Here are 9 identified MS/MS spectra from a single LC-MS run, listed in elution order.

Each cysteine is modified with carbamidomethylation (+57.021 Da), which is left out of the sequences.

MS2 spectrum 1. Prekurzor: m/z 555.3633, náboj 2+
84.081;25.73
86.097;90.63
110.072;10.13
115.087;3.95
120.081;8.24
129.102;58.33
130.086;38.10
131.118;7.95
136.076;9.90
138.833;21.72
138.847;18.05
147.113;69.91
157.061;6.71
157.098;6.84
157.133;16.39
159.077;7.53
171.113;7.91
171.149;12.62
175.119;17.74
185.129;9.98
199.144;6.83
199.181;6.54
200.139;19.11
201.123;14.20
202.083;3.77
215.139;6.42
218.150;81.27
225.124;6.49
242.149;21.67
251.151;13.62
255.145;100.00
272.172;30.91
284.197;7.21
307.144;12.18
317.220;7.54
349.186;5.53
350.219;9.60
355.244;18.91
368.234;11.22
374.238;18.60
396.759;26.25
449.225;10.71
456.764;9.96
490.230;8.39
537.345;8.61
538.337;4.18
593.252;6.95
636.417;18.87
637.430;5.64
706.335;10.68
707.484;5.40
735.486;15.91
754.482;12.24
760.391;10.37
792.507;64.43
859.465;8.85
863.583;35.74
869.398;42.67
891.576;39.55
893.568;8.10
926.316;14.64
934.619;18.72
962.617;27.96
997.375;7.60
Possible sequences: {"VVRPALVGVAK via the M+1 peak": "high, 99%"}
Chemical formula: C51H93N15O12
From protein: GrpE protein homolog (PSYICH_LOCUS11710, A0A9P0D754)
Order not shown by the fragments: P4-L6
Marked peaks:
| m/z | ion |
|---|---|
| 84.081 | imm(K-NH3) |
| 86.097 | imm(L/I) |
| 129.102 | y1-H2O |
| 130.086 | y1-NH3 |
| 147.113 | y1 |
| 157.098 | int VG |
| 157.133 | int AL-CO |
| 171.113 | int VA |
| 171.149 | a2 |
| 185.129 | int AL |
| 199.144 | b2 |
| 200.139 | y2-H2O |
| 201.123 | y2-NH3 |
| 218.150 | y2 |
| 284.197 | int ALV |
| 317.220 | y3 |
| 355.244 | b3 |
| 374.238 | y4 |
| 396.759 | b8++ |
| 636.417 | b6 |
| 735.486 | b7 |
| 754.482 | y8 |
| 792.507 | b8 |
| 863.583 | a9 |
| 891.576 | b9 |
| 893.568 | y9-NH3 |
| 934.619 | a10 |
| 962.617 | b10 |

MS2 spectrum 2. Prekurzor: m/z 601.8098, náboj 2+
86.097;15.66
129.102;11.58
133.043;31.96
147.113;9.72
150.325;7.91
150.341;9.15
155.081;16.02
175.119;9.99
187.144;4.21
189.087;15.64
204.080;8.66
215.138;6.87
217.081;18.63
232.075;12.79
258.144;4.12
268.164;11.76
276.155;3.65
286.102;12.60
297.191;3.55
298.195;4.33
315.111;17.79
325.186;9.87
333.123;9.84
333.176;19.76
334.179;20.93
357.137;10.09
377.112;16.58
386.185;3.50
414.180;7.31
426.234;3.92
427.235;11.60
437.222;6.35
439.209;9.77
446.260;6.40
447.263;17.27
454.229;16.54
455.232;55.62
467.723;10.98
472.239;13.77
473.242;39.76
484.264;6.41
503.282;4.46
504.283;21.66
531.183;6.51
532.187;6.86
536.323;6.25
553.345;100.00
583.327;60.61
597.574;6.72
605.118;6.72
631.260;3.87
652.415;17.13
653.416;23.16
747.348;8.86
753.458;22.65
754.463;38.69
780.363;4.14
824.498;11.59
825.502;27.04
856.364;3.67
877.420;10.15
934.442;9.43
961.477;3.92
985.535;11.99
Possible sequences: {"SECATVPPAIR via the M+2 peak": "high, 99%"}
Chemical formula: C50H85N15O17S
From protein: Succinate dehydrogenase [ubiquinone] flavoprotein subunit, mitochondrial (PSYICH_LOCUS6849, A0A9P0CTY8)
Order not shown by the fragments: S1-E2, P7-I10
Marked peaks:
| m/z | ion |
|---|---|
| 86.097 | imm(L/I) |
| 133.043 | imm(C(cam)) |
| 175.119 | y1 |
| 189.087 | a2 |
| 217.081 | b2 |
| 315.111 | int CAT-H2O |
| 333.123 | int CAT |
| 377.112 | b3 |
| 531.183 | b5-H2O |
| 532.187 | b5-H2O isotope |
| 536.323 | y5-NH3 |
| 553.345 | y5 |
| 652.415 | y6 |
| 653.416 | y6 isotope |
| 753.458 | y7 |
| 754.463 | y7 isotope |
| 824.498 | y8 |
| 825.502 | y8 isotope |

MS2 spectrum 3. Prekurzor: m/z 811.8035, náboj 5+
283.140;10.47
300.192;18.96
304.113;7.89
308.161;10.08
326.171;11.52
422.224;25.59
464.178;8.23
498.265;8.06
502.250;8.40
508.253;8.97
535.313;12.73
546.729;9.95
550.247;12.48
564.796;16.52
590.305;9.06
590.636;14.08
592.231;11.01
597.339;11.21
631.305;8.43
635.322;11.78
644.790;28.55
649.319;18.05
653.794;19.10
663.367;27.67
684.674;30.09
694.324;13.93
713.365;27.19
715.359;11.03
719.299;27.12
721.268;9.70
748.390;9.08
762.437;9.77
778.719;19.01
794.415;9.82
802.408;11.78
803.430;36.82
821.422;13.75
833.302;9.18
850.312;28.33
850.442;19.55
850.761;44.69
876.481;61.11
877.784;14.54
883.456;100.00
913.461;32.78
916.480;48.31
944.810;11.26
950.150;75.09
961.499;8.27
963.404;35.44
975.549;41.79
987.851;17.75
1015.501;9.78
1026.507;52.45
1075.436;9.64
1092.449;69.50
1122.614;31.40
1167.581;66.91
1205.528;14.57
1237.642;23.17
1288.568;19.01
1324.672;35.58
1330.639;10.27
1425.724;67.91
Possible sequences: {"YGQDQEEIEITVVSKPGQPEGPLEVSDIHKDNCTLK via the M+2 peak": "high, 99%"}
Chemical formula: C174H278N46O63S
From protein: non-specific serine/threonine protein kinase (PSYICH_LOCUS4557, A0A9P0CR31)
Order not shown by the fragments: Y1-D4, P16-Q18, P19-E20, P22-E24, S26-D27, H29-D31, N32-K36
Marked peaks:
| m/z | ion |
|---|---|
| 283.140 | int PGQ |
| 300.192 | int TVV |
| 464.178 | b4 |
| 508.253 | y8++ |
| 564.796 | y9++ |
| 590.305 | y15+++ |
| 590.636 | y15+++ isotope |
| 592.231 | b5 |
| 635.322 | y5 |
| 684.674 | y18+++ |
| 715.359 | y12++ |
| 721.268 | b6 |
| 778.719 | y21+++ |
| 821.422 | y22+++ |
| 833.302 | b7-NH3 |
| 850.312 | b7 |
| 850.442 | y23+++ |
| 883.456 | y24+++ |
| 913.461 | y16++ |
| 916.480 | y25+++ |
| 950.150 | y26+++ |
| 963.404 | b8 |
| 987.851 | y27+++ |
| 1015.501 | y8 |
| 1026.507 | y18++ |
| 1075.436 | b9-NH3 |
| 1092.449 | b9 |
| 1167.581 | y21++ |
| 1205.528 | b10 |
| 1288.568 | b11-H2O |
| 1324.672 | y24++ |
| 1330.639 | y11 |

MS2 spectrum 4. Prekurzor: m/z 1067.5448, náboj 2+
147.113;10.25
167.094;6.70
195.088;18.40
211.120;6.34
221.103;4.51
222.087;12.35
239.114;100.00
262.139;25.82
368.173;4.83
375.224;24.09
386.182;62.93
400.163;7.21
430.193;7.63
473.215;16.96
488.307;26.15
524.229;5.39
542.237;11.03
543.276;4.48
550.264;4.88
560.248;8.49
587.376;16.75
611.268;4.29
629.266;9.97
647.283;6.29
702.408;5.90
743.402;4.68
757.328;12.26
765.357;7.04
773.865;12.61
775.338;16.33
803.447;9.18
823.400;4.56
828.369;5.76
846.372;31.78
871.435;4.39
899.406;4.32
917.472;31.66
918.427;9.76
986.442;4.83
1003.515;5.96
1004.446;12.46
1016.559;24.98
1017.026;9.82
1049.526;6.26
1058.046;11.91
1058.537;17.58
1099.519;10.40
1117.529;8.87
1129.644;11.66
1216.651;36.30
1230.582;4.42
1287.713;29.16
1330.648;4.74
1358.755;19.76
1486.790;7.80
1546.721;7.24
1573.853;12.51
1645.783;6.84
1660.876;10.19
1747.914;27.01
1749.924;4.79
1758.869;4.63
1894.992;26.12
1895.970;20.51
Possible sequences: {"THFSSSQAASLVNTDVLLDK via the M+1 peak": "high, 99%"}
Chemical formula: C92H149N25O33
From protein: Uncharacterized protein (PSYICH_LOCUS3281, A0A9P0CEZ3)
Order not shown by the fragments: T1-H2, A9-S10, V12-N13
Marked peaks:
| m/z | ion |
|---|---|
| 147.113 | y1 |
| 211.120 | a2 |
| 221.103 | b2-H2O |
| 239.114 | b2 |
| 262.139 | y2 |
| 368.173 | b3-H2O |
| 375.224 | y3 |
| 386.182 | b3 |
| 430.193 | int VNTD |
| 473.215 | b4 |
| 488.307 | y4 |
| 542.237 | b5-H2O |
| 550.264 | b11-H2O++ |
| 560.248 | b5 |
| 587.376 | y5 |
| 629.266 | b6-H2O |
| 647.283 | b6 |
| 702.408 | y6 |
| 757.328 | b7-H2O |
| 765.357 | b15-NH3++ |
| 773.865 | b15++ |
| 775.338 | b7 |
| 803.447 | y7 |
| 823.400 | b16++ |
| 828.369 | b8-H2O |
| 846.372 | b8 |
| 871.435 | b17-NH3++ |
| 899.406 | b9-H2O |
| 986.442 | b10-H2O |
| 1004.446 | b10 |
| 1016.559 | y9 |
| 1058.046 | p-H2O++ |
| 1058.537 | p-NH3++ |
| 1099.519 | b11-H2O |
| 1117.529 | b11 |
| 1129.644 | y10 |
| 1287.713 | y12 |
| 1330.648 | b13 |
| 1358.755 | y13 |
| 1486.790 | y14 |
| 1546.721 | b15 |
| 1573.853 | y15 |
| 1645.783 | b16 |
| 1660.876 | y16 |
| 1747.914 | y17 |
| 1758.869 | b17 |
| 1894.992 | y18 |

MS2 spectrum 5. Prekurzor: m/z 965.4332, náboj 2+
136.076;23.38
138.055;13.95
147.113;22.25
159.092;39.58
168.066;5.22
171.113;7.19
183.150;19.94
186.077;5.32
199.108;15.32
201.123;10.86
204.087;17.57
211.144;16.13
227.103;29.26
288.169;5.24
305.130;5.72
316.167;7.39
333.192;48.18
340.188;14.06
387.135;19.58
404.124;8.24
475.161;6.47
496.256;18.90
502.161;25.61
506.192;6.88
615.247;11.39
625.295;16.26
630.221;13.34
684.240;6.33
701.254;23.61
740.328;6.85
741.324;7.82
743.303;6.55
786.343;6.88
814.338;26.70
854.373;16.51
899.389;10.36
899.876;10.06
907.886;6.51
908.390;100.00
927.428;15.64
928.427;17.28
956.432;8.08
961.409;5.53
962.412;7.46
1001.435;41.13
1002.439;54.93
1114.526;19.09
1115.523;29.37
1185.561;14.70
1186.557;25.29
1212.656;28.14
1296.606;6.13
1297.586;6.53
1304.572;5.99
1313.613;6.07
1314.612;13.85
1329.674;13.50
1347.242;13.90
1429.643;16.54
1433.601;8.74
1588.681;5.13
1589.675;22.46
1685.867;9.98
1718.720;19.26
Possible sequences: {"IPECDQAIFNDEYWK via the M+2 peak": "high, 99%"}
Chemical formula: C87H122N20O28S
From protein: Glucose-methanol-choline oxidoreductase N-terminal domain-containing protein (PSYICH_LOCUS8376, A0A9P0CWK8)
Order not shown by the fragments: C4-D5
Marked peaks:
| m/z | ion |
|---|---|
| 136.076 | imm(Y) |
| 147.113 | y1 |
| 159.092 | imm(W) |
| 183.150 | a2 |
| 211.144 | b2 |
| 316.167 | y2-NH3 |
| 333.192 | y2 |
| 340.188 | b3 |
| 387.135 | int PEC |
| 404.124 | int CDQ |
| 475.161 | int CDQA |
| 496.256 | y3 |
| 502.161 | int PECD |
| 506.192 | int FNDE |
| 615.247 | b5 |
| 625.295 | y4 |
| 630.221 | int PECDQ |
| 701.254 | int PECDQA |
| 740.328 | y5 |
| 743.303 | b6 |
| 786.343 | a7 |
| 814.338 | b7 |
| 854.373 | y6 |
| 899.389 | y14-NH3++ |
| 907.886 | y14++ |
| 908.390 | y14++ isotope |
| 927.428 | b8 |
| 928.427 | b8 isotope |
| 1001.435 | y7 |
| 1002.439 | y7 isotope |
| 1114.526 | y8 |
| 1115.523 | y8 isotope |
| 1185.561 | y9 |
| 1186.557 | y9 isotope |
| 1296.606 | y10-NH3 |
| 1313.613 | y10 |
| 1314.612 | y10 isotope |
| 1588.681 | y12 |
| 1589.675 | y12 isotope |

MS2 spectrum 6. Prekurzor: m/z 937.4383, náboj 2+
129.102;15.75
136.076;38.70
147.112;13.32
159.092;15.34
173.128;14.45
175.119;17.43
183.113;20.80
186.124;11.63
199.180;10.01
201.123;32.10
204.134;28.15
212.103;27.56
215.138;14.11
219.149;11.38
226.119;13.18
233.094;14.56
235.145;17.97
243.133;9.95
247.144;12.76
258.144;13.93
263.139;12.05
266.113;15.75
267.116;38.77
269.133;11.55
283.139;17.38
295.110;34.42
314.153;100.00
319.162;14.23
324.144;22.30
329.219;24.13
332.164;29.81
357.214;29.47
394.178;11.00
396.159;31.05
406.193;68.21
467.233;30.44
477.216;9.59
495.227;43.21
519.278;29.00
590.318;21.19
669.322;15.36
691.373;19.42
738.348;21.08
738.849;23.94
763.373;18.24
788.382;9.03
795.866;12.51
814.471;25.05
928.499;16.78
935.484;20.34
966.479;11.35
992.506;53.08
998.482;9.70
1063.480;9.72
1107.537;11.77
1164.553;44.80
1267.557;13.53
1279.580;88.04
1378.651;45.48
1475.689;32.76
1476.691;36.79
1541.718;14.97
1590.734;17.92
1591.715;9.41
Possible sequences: {"VTMYVDGDGPFTAISDGK via the M+1 peak": "high, 99%"}
Chemical formula: C82H125N19O29S
From protein: Basement membrane-specific heparan sulfate proteoglycan core protein (PSYICH_LOCUS13547, A0A9P0D2X8)
Order not shown by the fragments: V1-T2, P10-T12
Marked peaks:
| m/z | ion |
|---|---|
| 129.102 | y1-H2O |
| 136.076 | imm(Y) |
| 147.112 | y1 |
| 173.128 | a2 |
| 183.113 | b2-H2O |
| 186.124 | y2-H2O |
| 201.123 | b2 |
| 204.134 | y2 |
| 233.094 | int TM |
| 235.145 | int YV-CO |
| 263.139 | int YV |
| 267.116 | int MY-CO |
| 295.110 | int MY |
| 314.153 | b3-H2O |
| 319.162 | y3 |
| 332.164 | b3 |
| 394.178 | int MYV |
| 396.159 | int TMY |
| 406.193 | y4 |
| 467.233 | a4 |
| 477.216 | b4-H2O |
| 495.227 | b4 |
| 519.278 | y5 |
| 590.318 | y6 |
| 935.484 | y9 |
| 992.506 | y10 |
| 1107.537 | y11 |
| 1164.553 | y12 |
| 1279.580 | y13 |
| 1378.651 | y14 |
| 1541.718 | y15 |

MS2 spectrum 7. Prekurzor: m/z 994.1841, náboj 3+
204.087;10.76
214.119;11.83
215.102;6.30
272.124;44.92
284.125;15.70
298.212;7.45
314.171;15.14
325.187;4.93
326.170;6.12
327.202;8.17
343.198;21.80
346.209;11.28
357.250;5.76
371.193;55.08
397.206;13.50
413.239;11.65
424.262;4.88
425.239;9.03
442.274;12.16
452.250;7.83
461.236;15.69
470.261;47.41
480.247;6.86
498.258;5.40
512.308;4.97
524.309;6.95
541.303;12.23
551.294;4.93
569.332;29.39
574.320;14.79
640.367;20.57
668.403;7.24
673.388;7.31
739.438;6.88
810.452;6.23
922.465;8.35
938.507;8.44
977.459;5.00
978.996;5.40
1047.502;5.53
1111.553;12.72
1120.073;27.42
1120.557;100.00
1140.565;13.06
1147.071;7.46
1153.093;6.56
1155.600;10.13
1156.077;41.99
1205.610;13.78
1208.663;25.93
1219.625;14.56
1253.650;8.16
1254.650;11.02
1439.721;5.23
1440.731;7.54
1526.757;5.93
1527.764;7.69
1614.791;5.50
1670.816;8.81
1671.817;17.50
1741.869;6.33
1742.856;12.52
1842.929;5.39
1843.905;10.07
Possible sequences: {"GVDVVVVAPGELTAGSSWLSDQHVIDQAK via the M+3 peak": "high, 99%"}
Chemical formula: C131H209N35O44
From protein: D-beta-hydroxybutyrate dehydrogenase, mitochondrial (PSYICH_LOCUS14225, A0A9P0GFN1)
Order not shown by the fragments: G1-D3, P9-T13, G15-S16, S20-D21, Q27-K29
Marked peaks:
| m/z | ion |
|---|---|
| 215.102 | int VD |
| 272.124 | b3 |
| 284.125 | int PGE |
| 298.212 | int VVV |
| 314.171 | int VDV |
| 325.187 | int VAPG |
| 343.198 | a4 |
| 346.209 | y3 |
| 371.193 | b4 |
| 397.206 | int PGEL |
| 413.239 | int VDVV |
| 452.250 | b5-H2O |
| 461.236 | y4 |
| 470.261 | b5 |
| 498.258 | int PGELT |
| 569.332 | b6 |
| 574.320 | y5 |
| 668.403 | b7 |
| 673.388 | y6 |
| 739.438 | b8 |
| 810.452 | y7 |
| 938.507 | y8 |
| 1111.553 | y21-NH3++ |
| 1140.565 | y10 |
| 1147.071 | y22-NH3++ |
| 1153.093 | b23++ |
| 1253.650 | y11 |
| 1254.650 | y24++ |
| 1439.721 | y12 |
| 1440.731 | y12 isotope |
| 1526.757 | y13 |
| 1527.764 | y13 isotope |
| 1670.816 | y15 |
| 1671.817 | y15 isotope |
| 1741.869 | y16 |

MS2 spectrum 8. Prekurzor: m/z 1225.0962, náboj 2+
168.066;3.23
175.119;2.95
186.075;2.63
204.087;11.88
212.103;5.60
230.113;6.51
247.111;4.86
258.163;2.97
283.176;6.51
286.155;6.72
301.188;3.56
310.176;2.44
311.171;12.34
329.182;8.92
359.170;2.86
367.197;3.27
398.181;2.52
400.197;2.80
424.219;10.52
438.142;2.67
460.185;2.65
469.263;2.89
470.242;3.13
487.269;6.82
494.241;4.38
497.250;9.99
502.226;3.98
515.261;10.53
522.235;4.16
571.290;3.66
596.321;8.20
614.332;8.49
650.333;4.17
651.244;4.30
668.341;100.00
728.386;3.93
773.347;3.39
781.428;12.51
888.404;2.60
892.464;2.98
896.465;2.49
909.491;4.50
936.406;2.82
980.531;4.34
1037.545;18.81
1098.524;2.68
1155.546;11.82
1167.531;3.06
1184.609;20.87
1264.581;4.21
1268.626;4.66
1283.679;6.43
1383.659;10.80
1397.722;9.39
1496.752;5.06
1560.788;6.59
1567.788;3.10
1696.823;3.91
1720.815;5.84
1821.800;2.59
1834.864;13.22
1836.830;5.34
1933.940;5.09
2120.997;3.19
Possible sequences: {"AGTVWVNCYNVFGAQIPFGGYK via the M+1 peak": "high, 99%"}
Chemical formula: C115H162N28O30S
From protein: Aldehyde dehydrogenase domain-containing protein (PSYICH_LOCUS13986, A0A9P0GKG8)
Order not shown by the fragments: A1-T3, Y21-K22
Marked peaks:
| m/z | ion |
|---|---|
| 212.103 | b3-H2O |
| 230.113 | b3 |
| 286.155 | int VW |
| 301.188 | a4 |
| 310.176 | y2 |
| 311.171 | b4-H2O |
| 329.182 | b4 |
| 359.170 | int PFGG |
| 367.197 | y3 |
| 400.197 | int WVN |
| 424.219 | y4 |
| 438.142 | int NCY |
| 487.269 | a5 |
| 497.250 | b5-H2O |
| 515.261 | b5 |
| 522.235 | int PFGGY |
| 571.290 | y5 |
| 596.321 | b6-H2O |
| 614.332 | b6 |
| 668.341 | y6 |
| 781.428 | y7 |
| 888.404 | b8 |
| 892.464 | y8-NH3 |
| 909.491 | y8 |
| 980.531 | y9 |
| 1037.545 | y10 |
| 1184.609 | y11 |
| 1264.581 | b11 |
| 1283.679 | y12 |
| 1397.722 | y13 |
| 1560.788 | y14 |
| 1720.815 | y15 |
| 1834.864 | y16 |
| 1933.940 | y17 |
| 2120.997 | b20-H2O |

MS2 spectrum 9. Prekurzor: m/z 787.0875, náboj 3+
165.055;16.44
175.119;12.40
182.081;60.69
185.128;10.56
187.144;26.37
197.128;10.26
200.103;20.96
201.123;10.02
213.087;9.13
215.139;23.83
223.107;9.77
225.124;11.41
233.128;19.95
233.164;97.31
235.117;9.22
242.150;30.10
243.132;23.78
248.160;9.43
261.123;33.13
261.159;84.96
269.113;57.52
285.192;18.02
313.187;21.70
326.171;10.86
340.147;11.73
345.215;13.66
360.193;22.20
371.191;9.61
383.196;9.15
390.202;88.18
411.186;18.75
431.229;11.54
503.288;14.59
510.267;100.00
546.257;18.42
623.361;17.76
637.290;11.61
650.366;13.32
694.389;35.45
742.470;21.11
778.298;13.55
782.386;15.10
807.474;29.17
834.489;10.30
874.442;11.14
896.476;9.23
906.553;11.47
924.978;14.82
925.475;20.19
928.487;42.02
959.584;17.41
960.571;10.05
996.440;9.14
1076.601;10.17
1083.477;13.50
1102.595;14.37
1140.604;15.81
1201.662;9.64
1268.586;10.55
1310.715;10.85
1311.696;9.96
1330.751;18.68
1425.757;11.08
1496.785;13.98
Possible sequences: {"FLELPYVADGLSM[Oxidation]VIALPHEK via the M+1 peak": "high, 99%"}
Chemical formula: C110H172N24O31S
From protein: Serpin domain-containing protein (PSYICH_LOCUS8965, A0A9P0GFL0)
Order not shown by the fragments: F1-L2, P5-V7, G10-L11, S12-M13, P18-K21
Marked peaks:
| m/z | ion |
|---|---|
| 185.128 | int IA |
| 201.123 | int LS |
| 215.139 | int LE-CO |
| 225.124 | int LE-H2O |
| 233.128 | int PY-CO |
| 233.164 | a2 |
| 243.132 | int LE |
| 261.123 | int PY |
| 261.159 | b2 |
| 360.193 | int PYV |
| 390.202 | b3 |
| 431.229 | int PYVA |
| 503.288 | b4 |
| 510.267 | y4 |
| 546.257 | int PYVAD |
| 623.361 | y5 |
| 694.389 | y6 |
| 807.474 | y7 |
| 906.553 | y8 |
| 928.487 | y17++ |
| 1140.604 | y10 |
| 1310.715 | y12 |
| 1425.757 | y13 |
| 1496.785 | y14 |

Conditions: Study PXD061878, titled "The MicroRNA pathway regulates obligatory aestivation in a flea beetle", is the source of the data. Taxon: Psylliodes chrysocephalus. Experimental condition: material: whole body, adult females (pool of 4). The protease used was trypsin. Instrument and fragmentation method: Q Exactive, HCD.